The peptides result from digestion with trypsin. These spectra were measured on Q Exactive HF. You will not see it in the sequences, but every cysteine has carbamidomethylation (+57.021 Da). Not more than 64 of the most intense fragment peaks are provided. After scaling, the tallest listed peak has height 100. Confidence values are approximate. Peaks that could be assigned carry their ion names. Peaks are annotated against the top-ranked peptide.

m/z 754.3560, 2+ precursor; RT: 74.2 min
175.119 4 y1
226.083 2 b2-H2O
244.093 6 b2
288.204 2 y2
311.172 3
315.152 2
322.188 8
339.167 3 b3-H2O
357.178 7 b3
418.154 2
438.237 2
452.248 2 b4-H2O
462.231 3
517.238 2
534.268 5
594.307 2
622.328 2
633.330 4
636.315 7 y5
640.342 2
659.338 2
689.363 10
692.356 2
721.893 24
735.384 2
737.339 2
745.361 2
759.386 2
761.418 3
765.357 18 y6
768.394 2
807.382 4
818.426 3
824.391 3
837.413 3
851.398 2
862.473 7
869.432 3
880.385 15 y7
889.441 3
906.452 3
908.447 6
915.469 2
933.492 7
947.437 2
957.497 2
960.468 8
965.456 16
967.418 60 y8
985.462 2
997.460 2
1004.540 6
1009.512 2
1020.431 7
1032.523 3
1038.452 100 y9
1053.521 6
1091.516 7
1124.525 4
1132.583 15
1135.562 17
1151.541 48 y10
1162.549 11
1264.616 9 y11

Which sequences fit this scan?
ENLLASDETSCLR, 0.99

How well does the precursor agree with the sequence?
Taking 754.3565 as the calculated m/z, the error equals -0.6 ppm.

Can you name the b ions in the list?
b2 and b3.